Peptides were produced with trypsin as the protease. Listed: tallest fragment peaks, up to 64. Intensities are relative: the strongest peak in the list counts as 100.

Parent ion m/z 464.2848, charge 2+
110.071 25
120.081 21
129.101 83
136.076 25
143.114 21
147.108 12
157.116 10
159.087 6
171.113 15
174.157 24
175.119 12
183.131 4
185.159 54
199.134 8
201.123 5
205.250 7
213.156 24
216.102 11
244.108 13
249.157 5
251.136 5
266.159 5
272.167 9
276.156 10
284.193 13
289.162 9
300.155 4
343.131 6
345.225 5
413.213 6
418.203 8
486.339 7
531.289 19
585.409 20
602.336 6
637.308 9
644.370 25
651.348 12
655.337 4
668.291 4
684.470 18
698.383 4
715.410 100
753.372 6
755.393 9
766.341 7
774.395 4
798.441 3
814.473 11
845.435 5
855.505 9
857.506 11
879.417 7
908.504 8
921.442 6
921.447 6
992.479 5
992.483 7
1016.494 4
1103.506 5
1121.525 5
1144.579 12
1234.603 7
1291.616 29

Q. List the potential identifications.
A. LVALIENR
Confidence: 99%

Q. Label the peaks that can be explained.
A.
ion	m/z
y1+	175.119
b2+	213.156
b3+	284.193
y2+	289.162
y3+	418.203
y4+	531.289
y5+	644.370
y6-NH3+	698.383
y6+	715.410
y7+	814.473

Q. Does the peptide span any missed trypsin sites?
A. None were missed.

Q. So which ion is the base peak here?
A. The identity of the m/z 715.410 peak is y6+: the last 6 residues (ALIENR), charge 1+.

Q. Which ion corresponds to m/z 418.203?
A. It is y3+ at m/z 418.203: the last 3 residues (ENR), charge 1+.